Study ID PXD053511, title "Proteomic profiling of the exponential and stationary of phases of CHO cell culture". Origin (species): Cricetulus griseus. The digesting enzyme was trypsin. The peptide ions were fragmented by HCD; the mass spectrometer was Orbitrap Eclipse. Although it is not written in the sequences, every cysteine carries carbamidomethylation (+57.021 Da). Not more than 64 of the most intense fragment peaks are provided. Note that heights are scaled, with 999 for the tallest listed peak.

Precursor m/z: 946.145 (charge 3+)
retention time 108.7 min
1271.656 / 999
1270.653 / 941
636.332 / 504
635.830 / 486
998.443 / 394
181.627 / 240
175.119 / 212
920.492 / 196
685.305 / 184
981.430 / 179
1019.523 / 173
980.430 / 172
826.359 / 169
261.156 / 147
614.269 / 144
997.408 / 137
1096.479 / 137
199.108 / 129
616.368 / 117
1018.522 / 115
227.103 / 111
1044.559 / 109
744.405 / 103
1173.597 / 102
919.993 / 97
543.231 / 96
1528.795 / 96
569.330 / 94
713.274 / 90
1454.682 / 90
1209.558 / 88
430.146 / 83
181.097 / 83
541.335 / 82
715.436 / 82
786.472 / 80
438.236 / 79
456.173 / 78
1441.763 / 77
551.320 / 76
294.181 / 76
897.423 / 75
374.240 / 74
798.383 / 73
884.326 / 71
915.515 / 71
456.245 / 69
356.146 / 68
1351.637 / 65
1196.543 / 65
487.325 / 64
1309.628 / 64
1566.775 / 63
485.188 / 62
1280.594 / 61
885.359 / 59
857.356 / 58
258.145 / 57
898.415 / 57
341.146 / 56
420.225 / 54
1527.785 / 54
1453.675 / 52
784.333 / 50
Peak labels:
258.145,internal ISG
261.156,y(3)
341.146,internal PDQ
356.146,internal PEE
374.240,y(4)
456.173,internal PDQD
456.245,internal PTISG
485.188,internal PEEE
487.325,y(5)
569.330,internal PTISGL
616.368,y(6)
635.830,y(12)^2
636.332,y(12)^2+i
713.274,internal PDQDEQ
715.436,y(7)
786.472,y(8)
885.359,b(8)
915.515,y(9)
919.993,y(18)^2
920.492,y(18)^2+i
980.430,b(9)-H2O
981.430,b(9)-H2O+i
998.443,b(9)
1044.559,y(10)
1173.597,y(11)
1196.543,b(11)
1270.653,y(12)
1271.656,y(12)+i
1309.628,b(12)
1453.675,b(14)
1454.682,b(14)+i
1527.785,y(15)
1528.795,y(15)+i
1566.775,b(15)
Sequence: ATPDQDEQIPTISGLPEEEAVELLGGK (very strong, 99%)
Theoretical neutral mass: 2835.4026 Da | Explained intensity: 65%